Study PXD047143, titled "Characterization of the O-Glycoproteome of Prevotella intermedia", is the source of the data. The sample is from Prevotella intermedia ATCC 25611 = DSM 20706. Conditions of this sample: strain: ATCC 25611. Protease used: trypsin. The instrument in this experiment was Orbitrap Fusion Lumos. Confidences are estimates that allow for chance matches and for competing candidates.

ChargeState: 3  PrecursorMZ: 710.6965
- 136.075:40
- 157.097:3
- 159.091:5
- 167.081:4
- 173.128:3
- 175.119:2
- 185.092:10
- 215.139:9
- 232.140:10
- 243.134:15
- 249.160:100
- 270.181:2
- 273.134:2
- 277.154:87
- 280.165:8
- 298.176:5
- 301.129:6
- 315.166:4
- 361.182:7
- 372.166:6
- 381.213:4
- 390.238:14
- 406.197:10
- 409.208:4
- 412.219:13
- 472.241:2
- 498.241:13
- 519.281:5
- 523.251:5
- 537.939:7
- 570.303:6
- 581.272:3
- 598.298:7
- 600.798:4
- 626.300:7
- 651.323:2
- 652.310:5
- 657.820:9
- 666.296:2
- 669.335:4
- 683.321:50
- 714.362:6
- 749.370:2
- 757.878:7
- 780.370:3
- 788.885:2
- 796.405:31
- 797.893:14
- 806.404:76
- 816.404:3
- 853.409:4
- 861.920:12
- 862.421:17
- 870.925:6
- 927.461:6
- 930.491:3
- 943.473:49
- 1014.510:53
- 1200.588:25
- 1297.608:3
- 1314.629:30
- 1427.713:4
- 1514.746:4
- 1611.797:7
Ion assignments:
175.119  y1 +R
232.140  y2 +G
361.182  y3 +E
498.241  y4 +H
626.300  y5 +Q
683.321  y6 +G
796.405  y7 +L
943.473  y8 +F
472.241  y8^2
1014.510  y9 +A
1200.588  y10 +W
600.798  y10^2
1314.629  y11 +N
657.820  y11^2
1427.713  y12 +I
714.362  y12^2
1514.746  y13 +S
757.878  y13^2
1611.797  y14 +P
806.404  y14^2
870.925  y15^2 +E
927.461  y16^2 +I
277.154  b2 +IY
390.238  b3 +I
519.281  b4 +E
930.491  b8
666.296  y6-17
1297.608  y11-17
749.370  y13-17^2
797.893  y14-17^2
861.920  y15-18^2
249.160  a2
157.097  internal PS-28
167.081  internal PS-18
185.092  internal PS
215.139  internal IE-28
243.134  internal IE
273.134  internal NW-28
280.165  internal PSI-18
298.176  internal PSI
301.129  internal NW
315.166  internal SIN
372.166  internal NWA
406.197  internal YIE
412.219  internal PSIN
598.298  internal PSINW
669.335  internal PSINWA
136.075  imm. Y
159.091  imm. W
862.421  y15-18^2 iso1
Peptide matches:
- IYIEPSINWAFLGQHEGR	confident, 99%
Modifications: none
Elemental formula: C99H144N26O27
Calculated mass: 2129.0694 Da
Explained intensity: 94%
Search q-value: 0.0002
Peptide ends: one end was not made by the enzyme
Order taken from the database: I1-Y2